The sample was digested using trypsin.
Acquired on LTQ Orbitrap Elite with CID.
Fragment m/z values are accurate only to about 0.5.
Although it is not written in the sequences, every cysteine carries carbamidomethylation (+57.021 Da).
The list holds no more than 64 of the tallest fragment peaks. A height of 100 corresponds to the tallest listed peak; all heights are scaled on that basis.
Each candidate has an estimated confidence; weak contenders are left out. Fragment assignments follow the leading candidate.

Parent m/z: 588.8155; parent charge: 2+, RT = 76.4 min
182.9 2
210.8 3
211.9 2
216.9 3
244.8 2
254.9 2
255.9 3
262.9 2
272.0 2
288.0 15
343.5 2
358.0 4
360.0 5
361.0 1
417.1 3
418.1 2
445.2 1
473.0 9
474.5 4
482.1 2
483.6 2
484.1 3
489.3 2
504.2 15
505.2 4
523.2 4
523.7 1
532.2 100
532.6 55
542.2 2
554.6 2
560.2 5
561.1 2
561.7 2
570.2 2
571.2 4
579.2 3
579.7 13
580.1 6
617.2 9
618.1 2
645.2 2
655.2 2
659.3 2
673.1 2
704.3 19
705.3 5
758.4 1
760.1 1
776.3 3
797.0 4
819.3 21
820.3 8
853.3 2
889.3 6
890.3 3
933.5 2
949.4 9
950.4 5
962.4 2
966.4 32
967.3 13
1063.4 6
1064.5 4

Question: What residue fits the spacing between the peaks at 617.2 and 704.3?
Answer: The spacing comes out at 87.1. That corresponds to serine (S), residue mass 87.0.

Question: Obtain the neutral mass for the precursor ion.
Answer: Evaluating 2 × (m/z − 1.00728) gives 1175.616 Da.

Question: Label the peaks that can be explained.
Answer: 288.0: y_2 +LR, 417.1: y_3 +E, 504.2: y_4 +S, 617.2: y_5 +L, 704.3: y_6 +S, 819.3: y_7 +D, 966.4: y_8 +F, 1063.4: y_9 +P, 532.2: y_9++, 358.0: b_3 +LPF, 473.0: b_4 +D, 560.2: b_5 +S, 673.1: b_6 +L, 889.3: b_8 +SE, 949.4: y_8-NH3, 542.2: b_5-H2O, 655.2: b_6-H2O, 579.7: prec-H2O++, 505.2: y_4 M+1, 561.1: b_5 M+1, 618.1: y_5 M+1, 705.3: y_6 M+1, 820.3: y_7 M+1, 890.3: b_8 M+1, 950.4: y_8-NH3 M+1, 967.3: y_8 M+1, 1064.5: y_9 M+1

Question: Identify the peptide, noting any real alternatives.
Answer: LPFDSLSELR
Probability: 0.99

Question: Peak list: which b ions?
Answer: b3, b4, b5, b6 and b8.